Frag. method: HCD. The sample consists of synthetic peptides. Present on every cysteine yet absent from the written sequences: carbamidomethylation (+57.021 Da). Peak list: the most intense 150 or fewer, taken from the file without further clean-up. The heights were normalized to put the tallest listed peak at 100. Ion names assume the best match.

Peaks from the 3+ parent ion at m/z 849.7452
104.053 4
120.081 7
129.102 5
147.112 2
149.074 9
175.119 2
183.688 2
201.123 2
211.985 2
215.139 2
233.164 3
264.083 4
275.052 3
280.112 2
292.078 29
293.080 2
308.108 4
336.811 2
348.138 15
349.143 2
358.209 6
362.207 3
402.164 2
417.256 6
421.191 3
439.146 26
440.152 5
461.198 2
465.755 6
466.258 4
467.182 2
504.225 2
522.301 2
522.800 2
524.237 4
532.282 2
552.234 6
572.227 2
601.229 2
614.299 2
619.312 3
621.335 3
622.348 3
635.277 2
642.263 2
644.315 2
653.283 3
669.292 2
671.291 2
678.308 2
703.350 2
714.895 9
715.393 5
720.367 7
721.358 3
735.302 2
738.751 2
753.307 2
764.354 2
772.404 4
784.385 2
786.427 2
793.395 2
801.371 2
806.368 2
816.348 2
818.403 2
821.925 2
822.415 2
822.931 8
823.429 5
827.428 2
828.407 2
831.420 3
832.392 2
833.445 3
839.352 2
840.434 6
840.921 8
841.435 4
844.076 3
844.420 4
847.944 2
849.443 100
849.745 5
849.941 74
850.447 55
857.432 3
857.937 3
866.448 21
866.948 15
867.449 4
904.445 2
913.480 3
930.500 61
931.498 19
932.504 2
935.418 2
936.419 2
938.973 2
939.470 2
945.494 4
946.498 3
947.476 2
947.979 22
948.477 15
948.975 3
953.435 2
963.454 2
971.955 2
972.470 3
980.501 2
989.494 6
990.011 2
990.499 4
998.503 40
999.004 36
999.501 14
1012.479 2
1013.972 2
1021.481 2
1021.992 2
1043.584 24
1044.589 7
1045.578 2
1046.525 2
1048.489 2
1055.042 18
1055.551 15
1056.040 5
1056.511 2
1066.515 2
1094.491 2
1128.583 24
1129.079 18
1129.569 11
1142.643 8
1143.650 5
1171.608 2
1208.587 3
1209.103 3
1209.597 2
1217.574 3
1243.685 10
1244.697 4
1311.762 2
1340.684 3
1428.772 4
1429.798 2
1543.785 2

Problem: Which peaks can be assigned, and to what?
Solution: 175.119 [y1], 417.256 [y3], 532.282 [y4], 619.312 [y5], 720.367 [y6], 833.445 [y7], 930.500 [y8], 465.755 [y8(2+)], 1043.584 [y9], 522.301 [y9(2+)], 1142.643 [y10], 1243.685 [y11], 622.348 [y11(2+)], 1428.772 [y13], 714.895 [y13(2+)], 1543.785 [y14], 772.404 [y14(2+)], 822.931 [y15(2+)], 866.448 [y16(2+)], 947.979 [y17(2+)], 998.503 [y18(2+)], 1055.042 [y19(2+)], 1128.583 [y20(2+)], 1208.587 [y21(2+)], 292.078 [b2], 439.146 [b3], 552.234 [b4], 653.283 [b5], 816.348 [b6], 703.350 [y6-NH3], 913.480 [y8-NH3], 857.432 [y16-H2O(2+)], 857.937 [y16-NH3(2+)], 938.973 [y17-H2O(2+)], 989.494 [y18-H2O(2+)], 1046.525 [y19-NH3(2+)], 635.277 [b5-H2O], 264.083 [a2], 524.237 [a4], 844.076 [prec-NH3(3+)], 849.745 [prec(3+)], 201.123 [internal TV], 215.139 [internal IT], 280.112 [internal CF-CO], 308.108 [internal CF], 362.207 [internal FIT], 402.164 [internal TDGQ], 421.191 [internal CFI], 104.053 [imm M], 120.081 [imm F], 293.080 [b2+i], 440.152 [b3+i], 466.258 [y8(2+)+i], 522.800 [y9(2+)+i], 715.393 [y13(2+)+i], 823.429 [y15(2+)+i], 866.948 [y16(2+)+i], 867.449 [y16(2+)+2i], 931.498 [y8+i], 932.504 [y8+2i], 939.470 [y17-H2O(2+)+i], 948.477 [y17(2+)+i], 948.975 [y17(2+)+2i], 999.004 [y18(2+)+i], 999.501 [y18(2+)+2i], 1044.589 [y9+i], 1055.551 [y19(2+)+i], 1129.079 [y20(2+)+i], 1143.650 [y10+i], 1244.697 [y11+i]

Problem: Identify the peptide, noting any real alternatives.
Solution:
  MCFITYSTDGQTVLPLTSDKNR	0.99

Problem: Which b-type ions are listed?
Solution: b2, b3, b4, b5 and b6.

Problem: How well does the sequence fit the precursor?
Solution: By calculation the m/z is 849.7454, which means an error of -0.3 ppm.

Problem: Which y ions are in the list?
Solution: y1, y3, y4, y5, y6, y7, y8, y9, y10, y11, y13, y14, y15, y16, y17, y18, y19, y20 and y21.

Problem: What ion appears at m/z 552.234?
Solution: The peak at m/z 552.234 belongs to b4, i.e. the first 4 residues (MCFI), charge 1+.